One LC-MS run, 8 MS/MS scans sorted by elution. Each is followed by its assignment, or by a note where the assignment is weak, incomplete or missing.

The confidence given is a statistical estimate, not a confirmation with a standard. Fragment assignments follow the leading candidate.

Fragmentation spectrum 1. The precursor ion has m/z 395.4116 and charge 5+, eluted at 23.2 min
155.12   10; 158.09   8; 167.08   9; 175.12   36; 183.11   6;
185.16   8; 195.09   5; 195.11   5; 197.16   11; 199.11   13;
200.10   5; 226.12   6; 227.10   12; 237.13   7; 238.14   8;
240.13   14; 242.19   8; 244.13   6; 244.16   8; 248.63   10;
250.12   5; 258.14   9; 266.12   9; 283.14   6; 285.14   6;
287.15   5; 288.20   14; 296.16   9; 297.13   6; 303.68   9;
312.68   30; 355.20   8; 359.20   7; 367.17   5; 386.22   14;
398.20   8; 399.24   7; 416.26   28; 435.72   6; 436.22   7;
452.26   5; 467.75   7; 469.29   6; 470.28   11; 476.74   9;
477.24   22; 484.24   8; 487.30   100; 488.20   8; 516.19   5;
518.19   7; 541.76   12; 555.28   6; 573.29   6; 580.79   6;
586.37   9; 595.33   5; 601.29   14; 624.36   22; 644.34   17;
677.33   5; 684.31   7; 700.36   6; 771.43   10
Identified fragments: 244.16 (y2), 487.30 (y4), 624.36 (y5), 312.68 (y5 2+), 771.43 (y6), 386.22 (y6 2+), 467.75 (y7 2+), 242.19 (b2), 469.29 (y4-H2O), 470.28 (y4-NH3), 303.68 (y5-H2O 2+), 355.20 (int(PEK)), 484.24 (int(PEKE)), 555.28 (int(PEKEA))
Candidate peptides:
1) KLPEKEAENYFHSRPK | 0.90
Theoretical neutral mass: 1972.0167 Da | Bond coverage: 6 of 15

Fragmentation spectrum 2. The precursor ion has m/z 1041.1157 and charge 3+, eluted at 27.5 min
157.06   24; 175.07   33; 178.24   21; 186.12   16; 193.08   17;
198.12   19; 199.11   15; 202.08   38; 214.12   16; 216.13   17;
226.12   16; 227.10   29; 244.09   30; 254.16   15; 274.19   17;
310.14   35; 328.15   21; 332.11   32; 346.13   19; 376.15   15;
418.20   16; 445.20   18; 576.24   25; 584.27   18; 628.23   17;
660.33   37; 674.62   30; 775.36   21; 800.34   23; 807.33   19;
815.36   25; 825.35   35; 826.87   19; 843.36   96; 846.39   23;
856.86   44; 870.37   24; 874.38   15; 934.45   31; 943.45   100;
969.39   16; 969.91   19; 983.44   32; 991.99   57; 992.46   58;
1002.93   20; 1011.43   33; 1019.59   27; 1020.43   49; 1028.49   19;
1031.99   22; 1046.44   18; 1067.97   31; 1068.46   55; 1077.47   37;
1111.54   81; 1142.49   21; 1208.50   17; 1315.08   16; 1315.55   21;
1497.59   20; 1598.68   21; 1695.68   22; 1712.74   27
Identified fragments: 193.08 (y2), 969.39 (y10), 1208.50 (y23 2+), 216.13 (b2), 418.20 (b4), 310.14 (b6 2+), 843.36 (b8), 1068.46 (b10), 1598.68 (b15), 1712.74 (b16), 856.86 (b16 2+), 969.91 (b18 2+), 1020.43 (b19 2+), 1142.49 (b21 2+), 1315.08 (b25 2+), 175.07 (y2-H2O), 376.15 (y4-H2O), 198.12 (b2-H2O), 199.11 (b2-NH3), 825.35 (b8-H2O), 1695.68 (b16-NH3), 1011.43 (b19-H2O 2+), 1067.97 (b20-H2O 2+), 815.36 (a8), 328.15 (int(PET)), 584.27 (int(PQKDD))
Candidate peptides:
1) SKSDNSSHPQKDDGDNPETIMSSGNVNSSS | 0.90
Theoretical neutral mass: 3120.3174 Da | Bond coverage: 14 of 29

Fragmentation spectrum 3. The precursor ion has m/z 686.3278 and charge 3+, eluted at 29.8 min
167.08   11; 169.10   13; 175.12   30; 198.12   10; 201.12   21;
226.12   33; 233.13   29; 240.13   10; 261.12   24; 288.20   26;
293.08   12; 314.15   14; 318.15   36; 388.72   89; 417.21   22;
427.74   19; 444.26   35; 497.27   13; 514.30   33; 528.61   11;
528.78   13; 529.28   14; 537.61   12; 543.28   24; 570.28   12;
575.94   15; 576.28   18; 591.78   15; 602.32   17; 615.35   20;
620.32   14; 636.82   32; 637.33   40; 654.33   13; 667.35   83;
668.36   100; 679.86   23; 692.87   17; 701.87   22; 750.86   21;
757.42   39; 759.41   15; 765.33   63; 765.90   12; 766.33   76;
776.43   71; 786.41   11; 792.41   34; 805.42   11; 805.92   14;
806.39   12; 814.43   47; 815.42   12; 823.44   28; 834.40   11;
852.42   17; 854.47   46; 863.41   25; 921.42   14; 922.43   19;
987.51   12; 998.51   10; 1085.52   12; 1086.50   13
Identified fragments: 175.12 (y1), 776.43 (y6), 388.72 (y6 2+), 667.35 (y12 2+), 750.86 (y13 2+), 863.41 (y15 2+), 575.94 (y15 3+), 201.12 (b2), 701.87 (y13-H3PO4 2+), 765.90 (y14-H3PO4 2+), 814.43 (y15-H3PO4 2+), 314.15 (b3-H2O), 602.32 (int(PPHNR)), 576.28 (y15 3+ isotope)
Candidate peptides:
1) LSMPQS[+79.9663]AAVNTTPPHNRR | 0.85
Theoretical neutral mass: 2055.9674 Da | Bond coverage: 6 of 17

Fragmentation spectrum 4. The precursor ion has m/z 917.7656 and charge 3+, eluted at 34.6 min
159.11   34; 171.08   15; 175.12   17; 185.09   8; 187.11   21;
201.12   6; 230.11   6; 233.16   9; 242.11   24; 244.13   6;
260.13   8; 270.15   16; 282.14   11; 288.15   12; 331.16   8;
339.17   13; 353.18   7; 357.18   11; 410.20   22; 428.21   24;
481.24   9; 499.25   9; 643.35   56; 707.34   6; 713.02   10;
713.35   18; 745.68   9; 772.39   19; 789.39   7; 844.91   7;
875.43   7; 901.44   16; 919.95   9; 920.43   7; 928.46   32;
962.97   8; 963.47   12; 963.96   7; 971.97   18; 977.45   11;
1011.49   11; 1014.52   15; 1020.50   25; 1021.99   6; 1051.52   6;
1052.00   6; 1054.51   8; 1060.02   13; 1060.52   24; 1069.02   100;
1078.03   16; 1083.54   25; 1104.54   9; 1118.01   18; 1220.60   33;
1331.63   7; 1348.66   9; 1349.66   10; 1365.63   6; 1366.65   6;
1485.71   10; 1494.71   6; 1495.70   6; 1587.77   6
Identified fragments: 175.12 (y1), 643.35 (y6), 772.39 (y7), 901.44 (y8), 1014.52 (y9), 977.45 (y17 2+), 1118.01 (y20 2+), 187.11 (b2), 288.15 (b3), 1083.54 (y10-H3PO4), 1220.60 (y11-H3PO4), 1348.66 (y12-H3PO4), 1485.71 (y13-H3PO4), 928.46 (y17-H3PO4 2+), 971.97 (y18-H3PO4 2+), 1020.50 (y19-H3PO4 2+), 1069.02 (y20-H3PO4 2+), 1104.54 (y21-H3PO4 2+), 270.15 (b3-H2O), 357.18 (b4-H2O), 428.21 (b5-H2O), 499.25 (b6-H2O), 1054.51 (b21-H3PO4 2+), 159.11 (a2), 185.09 (int(PS)), 201.12 (int(VT)), 230.11 (int(SAA)), 242.11 (int(TSA-H2O)), 260.13 (int(TSA)), 282.14 (int(PPS)), 331.16 (int(TSAA)), 353.18 (int(APPS)), 1349.66 (y12-H3PO4 isotope)
Candidate peptides:
1) SVTSAAPPSPATTHQHS[+79.9663]LEEPSNGIR | 0.99
Theoretical neutral mass: 2750.2661 Da | Bond coverage: 9 of 25

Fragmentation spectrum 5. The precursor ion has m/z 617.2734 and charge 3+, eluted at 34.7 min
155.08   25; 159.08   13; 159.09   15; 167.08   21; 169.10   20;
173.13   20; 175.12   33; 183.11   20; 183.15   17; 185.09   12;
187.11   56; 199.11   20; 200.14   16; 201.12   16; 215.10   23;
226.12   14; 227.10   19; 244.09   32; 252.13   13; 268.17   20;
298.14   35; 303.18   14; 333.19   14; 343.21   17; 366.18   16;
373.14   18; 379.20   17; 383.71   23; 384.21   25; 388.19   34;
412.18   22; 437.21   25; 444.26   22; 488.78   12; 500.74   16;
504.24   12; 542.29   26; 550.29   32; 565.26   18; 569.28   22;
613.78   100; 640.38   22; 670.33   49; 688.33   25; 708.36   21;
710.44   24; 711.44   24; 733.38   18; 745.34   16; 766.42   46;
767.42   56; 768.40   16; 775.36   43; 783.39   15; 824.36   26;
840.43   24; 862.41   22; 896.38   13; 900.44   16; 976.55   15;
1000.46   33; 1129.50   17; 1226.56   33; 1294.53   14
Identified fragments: 175.12 (y1), 303.18 (y2), 569.28 (y4), 670.33 (y5), 840.43 (y7), 1000.46 (y8), 500.74 (y8 2+), 1129.50 (y9), 565.26 (y9 2+), 1226.56 (y10), 613.78 (y10 2+), 169.10 (b2-H3PO4), 298.14 (b3-H3PO4), 412.18 (b4-H3PO4)
Candidate peptides:
1) S[+79.9663]VENLPEC[+57.0215]GITHEQR via the M+1 peak | 0.90
Theoretical neutral mass: 1847.7873 Da | Bond coverage: 8 of 14

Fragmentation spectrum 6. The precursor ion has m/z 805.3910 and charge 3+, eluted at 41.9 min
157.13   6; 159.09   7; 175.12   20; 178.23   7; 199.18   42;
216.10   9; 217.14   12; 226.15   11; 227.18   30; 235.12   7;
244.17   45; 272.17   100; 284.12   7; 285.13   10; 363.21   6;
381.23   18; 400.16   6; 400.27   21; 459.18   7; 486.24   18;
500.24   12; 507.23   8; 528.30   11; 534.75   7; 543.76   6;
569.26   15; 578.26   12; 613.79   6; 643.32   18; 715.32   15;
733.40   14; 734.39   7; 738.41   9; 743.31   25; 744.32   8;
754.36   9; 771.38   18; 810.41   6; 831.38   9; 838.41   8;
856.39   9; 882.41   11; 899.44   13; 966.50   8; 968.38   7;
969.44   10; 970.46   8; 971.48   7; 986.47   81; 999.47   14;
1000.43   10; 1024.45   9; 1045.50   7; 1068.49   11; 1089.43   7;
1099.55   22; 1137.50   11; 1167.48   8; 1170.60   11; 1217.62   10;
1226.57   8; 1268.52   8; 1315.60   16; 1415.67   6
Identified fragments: 244.17 (y2), 381.23 (y3), 528.30 (y4), 643.32 (y5), 771.38 (y6), 899.44 (y7), 986.47 (y8), 1099.55 (y9), 1170.60 (y10), 227.18 (b2), 831.38 (b7), 999.47 (b9), 500.24 (b9 2+), 543.76 (b10 2+), 1315.60 (b13), 226.15 (y2-H2O), 363.21 (y3-H2O), 754.36 (y6-NH3), 882.41 (y7-NH3), 969.44 (y8-NH3), 1045.50 (y20-H3PO4 2+), 733.40 (b7-H3PO4), 1068.49 (b10-H2O), 534.75 (b10-H2O 2+), 578.26 (b11-H2O 2+), 1226.57 (b12-H2O), 613.79 (b12-H2O 2+), 1217.62 (b13-H3PO4), 199.18 (a2), 216.10 (int(SQ)), 235.12 (int(HP)), 285.13 (int(FH)), 400.16 (int(DFH)), 459.18 (int(SQQD))
Candidate peptides:
1) IIVNSHS[+79.9663]PASSAAISQQDFHPK | 0.75
2) IIVNS[+79.9663]HSPASSAAISQQDFHPK | 0.20

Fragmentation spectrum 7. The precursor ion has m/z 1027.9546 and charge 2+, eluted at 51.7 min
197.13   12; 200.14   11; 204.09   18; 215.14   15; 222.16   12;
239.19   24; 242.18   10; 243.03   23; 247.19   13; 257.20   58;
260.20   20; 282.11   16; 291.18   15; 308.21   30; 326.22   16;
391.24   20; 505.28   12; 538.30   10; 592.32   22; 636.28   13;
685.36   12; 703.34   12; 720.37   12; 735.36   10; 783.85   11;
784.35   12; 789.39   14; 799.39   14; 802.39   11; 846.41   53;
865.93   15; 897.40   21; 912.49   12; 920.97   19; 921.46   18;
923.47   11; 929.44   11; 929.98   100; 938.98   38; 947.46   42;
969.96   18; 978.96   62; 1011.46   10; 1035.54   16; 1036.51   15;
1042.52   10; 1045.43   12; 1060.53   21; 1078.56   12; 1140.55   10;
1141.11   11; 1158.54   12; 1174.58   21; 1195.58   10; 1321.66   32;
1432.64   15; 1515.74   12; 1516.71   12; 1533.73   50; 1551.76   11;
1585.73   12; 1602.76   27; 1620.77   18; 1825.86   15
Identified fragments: 260.20 (y2), 391.24 (y3), 505.28 (y4), 592.32 (y5), 720.37 (y6), 1045.43 (y9), 1158.54 (y10), 257.20 (b2), 636.28 (b5), 897.40 (b7), 703.34 (y6-NH3), 789.39 (y7-H3PO4), 846.41 (y8-H3PO4), 947.46 (y9-H3PO4), 1060.53 (y10-H3PO4), 1174.58 (y11-H3PO4), 1321.66 (y12-H3PO4), 1533.73 (y14-H3PO4), 239.19 (b2-H2O), 326.22 (b3-H3PO4), 538.30 (b5-H3PO4), 685.36 (b6-H3PO4), 912.49 (b8-H3PO4), 783.85 (b14-H3PO4 2+), 978.96 (precursor-H3PO4 2+), 197.13 (int(LT-H2O)), 215.14 (int(LT)), 784.35 (b14-H3PO4 2+ isotope)
Candidate peptides:
1) KKS[+79.9663]PDFNLTGS[+79.9663]QSNMLK | 0.98
Theoretical neutral mass: 2053.8945 Da | Bond coverage: 9 of 16

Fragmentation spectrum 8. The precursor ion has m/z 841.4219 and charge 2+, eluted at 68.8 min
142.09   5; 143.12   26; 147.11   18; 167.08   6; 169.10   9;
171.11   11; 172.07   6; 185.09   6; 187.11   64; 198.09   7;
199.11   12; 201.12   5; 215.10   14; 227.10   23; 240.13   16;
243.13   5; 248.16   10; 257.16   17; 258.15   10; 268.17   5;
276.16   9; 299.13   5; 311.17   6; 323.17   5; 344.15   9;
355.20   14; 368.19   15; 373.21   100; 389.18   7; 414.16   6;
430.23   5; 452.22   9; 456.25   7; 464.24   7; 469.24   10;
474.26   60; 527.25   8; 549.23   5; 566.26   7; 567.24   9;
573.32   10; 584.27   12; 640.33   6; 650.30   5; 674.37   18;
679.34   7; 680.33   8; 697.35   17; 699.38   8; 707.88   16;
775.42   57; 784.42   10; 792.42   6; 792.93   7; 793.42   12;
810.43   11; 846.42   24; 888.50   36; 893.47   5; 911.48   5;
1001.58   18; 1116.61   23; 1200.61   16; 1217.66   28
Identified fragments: 147.11 (y1), 276.16 (y2), 373.21 (y3), 474.26 (y4), 573.32 (y5), 674.37 (y6), 775.42 (y7), 888.50 (y8), 1001.58 (y9), 171.11 (b2), 258.15 (y2-H2O), 355.20 (y3-H2O), 456.25 (y4-H2O), 240.13 (b3-H3PO4), 368.19 (b4-H3PO4), 469.24 (b5-H3PO4), 143.12 (a2), 199.11 (int(TP)), 201.12 (int(TV)), 227.10 (int(PE))
Candidate peptides:
1) GIS[+79.9663]QTNLITTVTPEK | 0.60
2) GISQT[+79.9663]NLITTVTPEK | 0.40

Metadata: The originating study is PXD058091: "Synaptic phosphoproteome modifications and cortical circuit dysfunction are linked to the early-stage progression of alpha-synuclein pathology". Sampled organism(s): Mus musculus. The sample: strain: C57; material: sensorimotor cortex homogenate; treatment: alpha-synuclein preformed fibrils; time: 3 months post-injection; extract: phosphopeptide enrichment (PolyMAC). Proteins were proteolysed with trypsin. MS instrument: Orbitrap Fusion Lumos | fragmentation: HCD.